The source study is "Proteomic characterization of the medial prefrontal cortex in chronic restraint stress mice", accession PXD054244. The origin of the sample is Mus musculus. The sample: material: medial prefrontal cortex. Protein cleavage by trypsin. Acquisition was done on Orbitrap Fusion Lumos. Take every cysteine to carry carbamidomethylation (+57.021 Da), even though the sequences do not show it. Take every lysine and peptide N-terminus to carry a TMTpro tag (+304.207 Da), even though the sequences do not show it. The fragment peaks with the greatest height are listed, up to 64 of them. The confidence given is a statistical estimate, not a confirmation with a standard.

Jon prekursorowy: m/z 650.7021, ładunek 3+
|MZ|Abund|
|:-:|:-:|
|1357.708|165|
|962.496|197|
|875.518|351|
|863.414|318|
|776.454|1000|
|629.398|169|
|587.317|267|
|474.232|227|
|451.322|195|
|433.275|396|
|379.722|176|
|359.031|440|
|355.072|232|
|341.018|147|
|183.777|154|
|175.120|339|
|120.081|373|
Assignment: QLTEVLVFELSPDR
Estimated confidence: high
Calculated mass: 1949.0794 Da
Error: +2.6 ppm
Intensity explained: 64%
Source protein: Exocyst complex component 8 (Exoc8, Q6PGF7)
Position in protein: 380-393
Species: Mus musculus
Fragment ions:
imm. F 120.081
y1 175.120
b1 433.275
y4 474.232
y5 587.317
b3-H2O 629.398
b4 776.454
b5 875.518
y8 962.496